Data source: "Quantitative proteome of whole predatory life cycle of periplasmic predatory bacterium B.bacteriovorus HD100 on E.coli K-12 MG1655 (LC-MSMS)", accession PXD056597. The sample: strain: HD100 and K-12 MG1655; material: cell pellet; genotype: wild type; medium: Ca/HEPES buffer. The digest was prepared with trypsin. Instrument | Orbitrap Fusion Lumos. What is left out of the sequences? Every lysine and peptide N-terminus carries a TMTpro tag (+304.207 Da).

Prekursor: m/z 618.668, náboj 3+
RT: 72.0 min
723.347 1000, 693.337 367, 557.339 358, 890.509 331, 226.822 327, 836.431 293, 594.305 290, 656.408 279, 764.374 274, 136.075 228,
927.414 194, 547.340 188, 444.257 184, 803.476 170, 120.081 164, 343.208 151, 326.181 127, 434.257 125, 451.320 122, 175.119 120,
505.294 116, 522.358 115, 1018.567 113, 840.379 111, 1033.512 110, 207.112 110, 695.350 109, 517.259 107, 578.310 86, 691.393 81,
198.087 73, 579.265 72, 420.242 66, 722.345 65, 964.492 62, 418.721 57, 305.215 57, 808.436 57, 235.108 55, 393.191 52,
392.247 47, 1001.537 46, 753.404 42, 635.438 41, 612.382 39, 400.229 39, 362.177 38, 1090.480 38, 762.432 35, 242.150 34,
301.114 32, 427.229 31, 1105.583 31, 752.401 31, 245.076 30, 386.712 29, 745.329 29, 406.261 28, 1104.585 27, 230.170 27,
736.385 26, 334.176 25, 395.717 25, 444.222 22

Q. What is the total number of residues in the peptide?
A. The peptide has 14 residues.

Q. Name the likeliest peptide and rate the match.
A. SSDEIQSFVLTPAR [very high]

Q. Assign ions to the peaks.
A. y1 (175.119); y3 (343.208); y4 (444.257); y5 (557.339); y6 (656.408); y7 (803.476); y8 (890.509); y9 (1018.567); b1 (392.247); b3 (594.305); b4 (723.347); b5 (836.431); b6 (964.492); y3-NH3 (326.181); y4-NH3 (427.229); y9-NH3 (1001.537); b7-H2O (1033.512); a4 (695.350); a5 (808.436); int. SF-CO (207.112); int. SF (235.108); int. IQ (242.150); int. DE (245.076); int. SFV (334.176); F immonium (120.081); whole tag (305.215)
Another precursor seems to contribute: DTGDAYSFNWSMR, 3+, precursor 618.62. Ions: y3 (393.191); b3 (578.310); b4 (693.337); b5 (764.374); y6 (840.379); y7 (927.414); y8 (1090.480)